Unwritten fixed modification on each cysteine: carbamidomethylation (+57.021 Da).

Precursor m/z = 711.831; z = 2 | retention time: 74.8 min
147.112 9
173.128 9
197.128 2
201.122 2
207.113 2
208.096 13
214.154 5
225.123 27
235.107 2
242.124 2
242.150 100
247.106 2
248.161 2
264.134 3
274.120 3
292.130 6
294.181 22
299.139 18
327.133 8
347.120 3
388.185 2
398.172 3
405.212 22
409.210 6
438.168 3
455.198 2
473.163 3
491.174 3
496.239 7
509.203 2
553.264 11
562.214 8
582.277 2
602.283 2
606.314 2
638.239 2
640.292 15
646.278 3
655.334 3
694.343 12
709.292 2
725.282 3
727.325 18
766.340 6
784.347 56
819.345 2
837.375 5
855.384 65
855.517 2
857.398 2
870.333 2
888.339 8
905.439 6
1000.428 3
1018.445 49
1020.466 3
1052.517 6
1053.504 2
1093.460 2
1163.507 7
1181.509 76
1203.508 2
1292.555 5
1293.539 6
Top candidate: LQYYAGSSGSDFK
Chance of being right: 99%
Monoisotopic mass: 1421.6463 Da | Explained intensity: 81% | Bonds covered: 11 of 12 | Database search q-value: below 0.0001 | From protein: Uncharacterized protein (B9G79_07260, A0A1Z3N7F4) | Protein positions: 527-539 | Protein's organism: Bdellovibrio bacteriovorus | Precursor neutral mass: 1421.647 Da
Labelled peaks: {"y1": 147.112, "int YA-CO": 207.113, "a2": 214.154, "b2-NH3": 225.123, "int YA": 235.107, "b2": 242.150, "int QY-CO": 264.134, "int QY": 292.130, "y2": 294.181, "int YY-CO": 299.139, "int YY": 327.133, "int SGSD": 347.120, "b3-NH3": 388.185, "int YYA": 398.172, "b3": 405.212, "y3": 409.210, "y4": 496.239, "y5": 553.264, "y6": 640.292, "y12-H2O++": 646.278, "y7": 727.325, "b7-NH3": 766.340, "y8": 784.347, "y9-H2O": 837.375, "y9": 855.384, "y10-H2O": 1000.428, "y10": 1018.445, "y11-H2O": 1163.507, "y11": 1181.509}

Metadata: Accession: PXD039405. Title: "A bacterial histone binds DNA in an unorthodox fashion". Sample details: organism: Bdellovibrio bacteriovorus; material: cells; extract: whole cell extract; method: Q Exactive, HCD, 120 min gradient. Enzyme: trypsin. Fragmented by HCD.